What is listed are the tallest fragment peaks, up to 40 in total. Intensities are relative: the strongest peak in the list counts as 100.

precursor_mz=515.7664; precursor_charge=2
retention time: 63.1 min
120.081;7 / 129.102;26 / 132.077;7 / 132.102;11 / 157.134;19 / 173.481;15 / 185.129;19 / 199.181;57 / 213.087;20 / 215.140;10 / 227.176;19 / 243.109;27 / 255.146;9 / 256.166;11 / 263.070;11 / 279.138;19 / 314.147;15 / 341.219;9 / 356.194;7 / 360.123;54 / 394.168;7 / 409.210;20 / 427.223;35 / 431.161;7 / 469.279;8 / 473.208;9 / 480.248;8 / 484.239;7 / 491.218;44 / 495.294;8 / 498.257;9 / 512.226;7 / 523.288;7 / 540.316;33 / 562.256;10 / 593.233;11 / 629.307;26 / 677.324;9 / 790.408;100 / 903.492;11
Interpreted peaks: 132.102: y1 +L; 279.138: y2 +M[+15.9949]; 394.168: y3 +D; 491.218: y4 +P; 562.256: y5 +A; 227.176: b2 +LL; 341.219: b3 +N; 469.279: b4 +Q; 540.316: b5 +A; 215.140: y2-CH4SO; 427.223: y4-CH4SO; 473.208: y4-H2O; 498.257: y5-CH4SO; 523.288: b5-NH3; 199.181: a2; 314.147: internal-NQA; 356.194: internal-LNQ; 360.123: internal-PDM[+15.9949]; 431.161: internal-APDM[+15.9949]
Peptide call: LLNQAPDM[+15.9949]L
Conf.: 99%
Modified residues: oxidation on M8
Molecular formula: C44H75N11O15S
Theoretical neutral mass: 1029.5165 Da
Matched intensity: 50%
Bonds covered: 7 of 8
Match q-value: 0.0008
Protein match: Ras GTPase-activating protein-binding protein 1 (G3BP1, Q13283)
Location: 22-30
Organism: Homo sapiens
Residues whose order the peaks leave open: none

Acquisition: Origin (species): Homo sapiens. Sample conditions: run type: fraction series; strain: SK-N-MC expressing HLA-A*02:01; material: cells; health: Ewing sarcoma; treatment: untreated; extract: HLA class I peptides (bb7.2 immunoprecipitation); fraction: 1. The workflow contained no protease digestion step. For these measurements the instrument was Orbitrap Fusion.